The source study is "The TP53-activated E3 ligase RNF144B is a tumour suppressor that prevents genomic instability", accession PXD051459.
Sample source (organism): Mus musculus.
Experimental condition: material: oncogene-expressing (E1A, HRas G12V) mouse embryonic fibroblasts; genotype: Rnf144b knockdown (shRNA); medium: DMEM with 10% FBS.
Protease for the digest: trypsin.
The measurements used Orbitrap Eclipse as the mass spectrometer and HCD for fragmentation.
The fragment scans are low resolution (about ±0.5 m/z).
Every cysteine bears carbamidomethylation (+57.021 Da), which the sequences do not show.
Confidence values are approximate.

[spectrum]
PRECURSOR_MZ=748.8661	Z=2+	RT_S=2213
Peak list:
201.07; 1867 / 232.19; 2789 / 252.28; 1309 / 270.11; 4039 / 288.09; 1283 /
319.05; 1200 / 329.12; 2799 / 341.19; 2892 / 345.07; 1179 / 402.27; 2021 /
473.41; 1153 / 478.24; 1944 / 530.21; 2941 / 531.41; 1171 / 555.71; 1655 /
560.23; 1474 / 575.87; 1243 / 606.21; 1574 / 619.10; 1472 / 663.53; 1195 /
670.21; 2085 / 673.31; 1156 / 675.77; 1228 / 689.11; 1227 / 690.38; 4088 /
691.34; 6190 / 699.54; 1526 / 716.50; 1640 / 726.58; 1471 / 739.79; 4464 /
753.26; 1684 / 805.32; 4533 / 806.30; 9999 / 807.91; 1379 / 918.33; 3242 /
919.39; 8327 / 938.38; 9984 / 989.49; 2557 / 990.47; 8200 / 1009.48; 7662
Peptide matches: {"LSSVTAGQFQDSEK": "99%"}
Formula: C63H101N17O25
Theoretical neutral mass: 1495.7155 Da
Precursor mass error: +1.5 ppm
Share of listed intensity explained: 31%
Cleavages seen: 8 of 13
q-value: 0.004
Measured neutral mass: 1495.718 Da
Fragment assignments:
938.38 y8
1009.48 y9
739.79 precursor-H2O^2
270.11 b3-H2O
478.24 y4
201.07 b2
753.26 y6
555.71 y10^2
606.21 y5
288.09 b3
345.07 y3-H2O